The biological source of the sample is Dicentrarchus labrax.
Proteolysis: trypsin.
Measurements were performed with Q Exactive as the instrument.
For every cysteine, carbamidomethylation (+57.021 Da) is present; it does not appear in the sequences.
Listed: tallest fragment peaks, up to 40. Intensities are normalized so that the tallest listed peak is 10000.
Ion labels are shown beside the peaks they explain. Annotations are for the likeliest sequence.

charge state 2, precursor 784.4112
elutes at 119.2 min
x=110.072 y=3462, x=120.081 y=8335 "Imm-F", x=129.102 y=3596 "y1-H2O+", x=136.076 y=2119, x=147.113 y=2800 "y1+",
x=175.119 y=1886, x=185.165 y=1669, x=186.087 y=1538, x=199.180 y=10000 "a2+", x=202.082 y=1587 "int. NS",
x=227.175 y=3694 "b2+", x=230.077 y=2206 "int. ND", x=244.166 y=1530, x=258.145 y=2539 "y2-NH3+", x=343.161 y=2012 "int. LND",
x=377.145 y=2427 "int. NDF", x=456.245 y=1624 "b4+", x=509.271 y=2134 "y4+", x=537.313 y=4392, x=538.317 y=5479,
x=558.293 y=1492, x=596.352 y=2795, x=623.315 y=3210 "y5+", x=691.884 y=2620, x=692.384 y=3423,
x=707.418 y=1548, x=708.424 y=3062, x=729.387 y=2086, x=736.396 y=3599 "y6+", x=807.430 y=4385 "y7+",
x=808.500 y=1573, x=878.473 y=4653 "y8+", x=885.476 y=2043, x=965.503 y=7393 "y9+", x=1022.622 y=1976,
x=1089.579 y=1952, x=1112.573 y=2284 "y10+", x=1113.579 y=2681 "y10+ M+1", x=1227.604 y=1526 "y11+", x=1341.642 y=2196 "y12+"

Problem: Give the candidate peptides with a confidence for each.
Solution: LLNDFSAALNSFQK
Confidence in the match: 99%

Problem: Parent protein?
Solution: Syntaxin-7 (stx7l, A0A8C4DJL8), residues 92 to 105.

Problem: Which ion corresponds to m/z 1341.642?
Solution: m/z 1341.642 is due to y12+, that is, the last 12 residues (NDFSAALNSFQK), charge 1+.

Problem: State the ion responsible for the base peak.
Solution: m/z 199.180 = a2+; the first 2 residues (LL), charge 1+, minus CO.